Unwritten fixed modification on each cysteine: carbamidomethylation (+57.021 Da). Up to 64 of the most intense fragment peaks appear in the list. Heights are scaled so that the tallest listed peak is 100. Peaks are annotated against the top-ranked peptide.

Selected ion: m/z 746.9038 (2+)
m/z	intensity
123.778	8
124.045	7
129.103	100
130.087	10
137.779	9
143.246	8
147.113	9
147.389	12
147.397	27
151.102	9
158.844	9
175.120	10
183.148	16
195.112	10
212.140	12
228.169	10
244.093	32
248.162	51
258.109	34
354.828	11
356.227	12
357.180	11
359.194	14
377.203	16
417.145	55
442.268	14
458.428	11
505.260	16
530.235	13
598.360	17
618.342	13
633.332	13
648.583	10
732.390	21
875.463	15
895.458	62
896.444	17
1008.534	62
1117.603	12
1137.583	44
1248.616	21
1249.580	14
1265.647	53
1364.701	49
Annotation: 147.11 y_1 +K, 248.16 y_2 +T, 377.20 y_3 +E, 505.26 y_4 +Q, 618.34 y_5 +L, 732.39 y_6 +N, 895.46 y_7 +Y, 1008.53 y_8 +I, 1137.58 y_9 +E, 1265.65 y_10 +Q, 633.33 y_10++, 1364.70 y_11 +V, 228.17 b_2 +KV, 356.23 b_3 +Q, 598.36 b_5 +EI, 875.46 b_7 +YN, 129.10 y_1-H2O, 130.09 y_1-NH3, 359.19 y_3-H2O, 1248.62 y_10-NH3, 258.11 internal QE, 357.18 internal VQE
Assignment: KVQEIYNLQETK
Match confidence: 99%
Mods: none
Precursor mass error: -0.2 ppm
Matched intensity: 67%
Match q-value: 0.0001
Neutral mass: 1491.793 Da
Order not shown by the fragments: none

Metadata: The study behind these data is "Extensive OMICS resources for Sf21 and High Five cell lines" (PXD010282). The study covers Spodoptera frugiperda and Trichoplusia ni. Conditions of this sample: strain: High Five; material: cells; extract: tryptic peptides, high pH reversed-phase prefractionated; method: MaxQuant Andromeda peak list, HCD FTMS. The digestion used trypsin. Charge deconvolution was applied to those fragments whose charge was readable.